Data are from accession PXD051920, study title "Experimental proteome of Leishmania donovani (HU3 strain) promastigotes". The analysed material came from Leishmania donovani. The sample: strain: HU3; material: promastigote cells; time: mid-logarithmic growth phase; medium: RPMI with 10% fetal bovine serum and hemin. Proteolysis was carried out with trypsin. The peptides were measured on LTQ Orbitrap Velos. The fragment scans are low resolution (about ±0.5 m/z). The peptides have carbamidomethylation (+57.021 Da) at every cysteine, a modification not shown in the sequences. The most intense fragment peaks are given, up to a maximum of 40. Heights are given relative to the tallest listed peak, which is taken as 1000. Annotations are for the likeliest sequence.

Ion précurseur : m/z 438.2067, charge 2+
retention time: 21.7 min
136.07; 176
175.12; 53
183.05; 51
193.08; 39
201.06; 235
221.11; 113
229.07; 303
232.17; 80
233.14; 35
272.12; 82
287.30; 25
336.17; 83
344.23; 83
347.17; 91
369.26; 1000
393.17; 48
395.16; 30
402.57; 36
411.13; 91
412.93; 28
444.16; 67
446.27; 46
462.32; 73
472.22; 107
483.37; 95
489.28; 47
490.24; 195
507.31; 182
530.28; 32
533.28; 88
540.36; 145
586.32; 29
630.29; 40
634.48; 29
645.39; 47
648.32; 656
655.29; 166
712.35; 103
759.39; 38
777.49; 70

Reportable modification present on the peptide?
The answer is no.

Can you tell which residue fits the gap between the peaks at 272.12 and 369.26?
Measured gap 97.14 versus residue mass 97.05: a match to proline (P).

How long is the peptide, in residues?
Residue count: 8.

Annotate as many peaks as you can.
175.12 = y1 +R | 272.12 = y2 +P | 369.26 = y3 +P | 483.37 = y4 +N | 540.36 = y5 +G | 655.29 = y6 +D | 712.35 = y7 +G | 221.11 = b2 +YG | 336.17 = b3 +D | 393.17 = b4 +G | 507.31 = b5 +N | 489.28 = b5-H2O | 490.24 = b5-NH3 | 586.32 = b6-H2O | 193.08 = a2

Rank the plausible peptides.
{"YGDGNPPR": "almost certain, 99%"}

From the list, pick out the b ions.
b2, b3, b4 and b5.

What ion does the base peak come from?
What appears at m/z 369.26 is y3, namely the last 3 residues (PPR), charge 1+.

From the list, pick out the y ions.
y1, y2, y3, y4, y5, y6 and y7.